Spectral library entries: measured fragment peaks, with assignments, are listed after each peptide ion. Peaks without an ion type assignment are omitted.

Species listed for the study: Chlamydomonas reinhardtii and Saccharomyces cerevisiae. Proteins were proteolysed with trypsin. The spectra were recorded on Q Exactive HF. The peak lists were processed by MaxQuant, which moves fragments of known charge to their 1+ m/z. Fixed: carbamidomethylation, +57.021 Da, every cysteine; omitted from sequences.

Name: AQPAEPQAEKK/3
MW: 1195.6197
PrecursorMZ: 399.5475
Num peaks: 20
84.045 17 imm E-18
84.081 25 imm K-17
102.055 14 imm E
129.103 61 y1-18
130.086 19 y1-17
147.113 32 y1
183.077 87 b2-17
200.104 70 b2
275.208 25 y2
297.155 12 b3
298.140 61 internal-PAE
350.703 18 y6^2
426.198 32 internal-QPAE
475.287 15 y4
554.294 16 y10-18^2
700.399 100 y6
811.438 14 y7-18
829.440 19 y7
900.479 40 y8
997.535 33 y9
Confidence: 99%